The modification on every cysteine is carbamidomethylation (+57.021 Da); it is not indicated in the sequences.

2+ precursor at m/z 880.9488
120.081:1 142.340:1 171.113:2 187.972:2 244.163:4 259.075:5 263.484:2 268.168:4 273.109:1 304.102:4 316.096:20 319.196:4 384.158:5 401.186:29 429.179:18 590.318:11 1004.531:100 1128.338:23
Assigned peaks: 319.196 = y3, 590.318 = y6, 1004.531 = y10, 259.075 = b2, 316.096 = b3, 429.179 = b4, 401.186 = a4, 171.113 = int. GL, 120.081 = imm. F
Top candidate: [Gln->pyro-Glu]-QM[Oxidation]GLQSLPVAFGVDTAK 0.90
Modified residues: cyclisation to pyroglutamate on the N-terminus and oxidation on M2
Molecular formula: C78H125N19O25S
Bonds covered: 6 of 16
Source protein: Uncharacterized protein (CHLRE_06g294750v5, A8JFJ1)
Position in protein: 274-290
Protein's organism: Chlamydomonas reinhardtii
Neutral mass: 1759.883 Da

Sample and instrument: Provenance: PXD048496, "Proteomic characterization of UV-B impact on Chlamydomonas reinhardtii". The sample derives from Chlamydomonas reinhardtii. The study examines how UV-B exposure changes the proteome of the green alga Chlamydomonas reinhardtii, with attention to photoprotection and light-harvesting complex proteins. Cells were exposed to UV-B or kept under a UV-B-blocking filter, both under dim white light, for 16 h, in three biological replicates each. Experimental condition: material: cells, membrane-enriched pellet; treatment: UV-B; time: 16 h; medium: High Salt Medium. Proteins were subjected to digestion with trypsin. MS instrument: Q Exactive HF.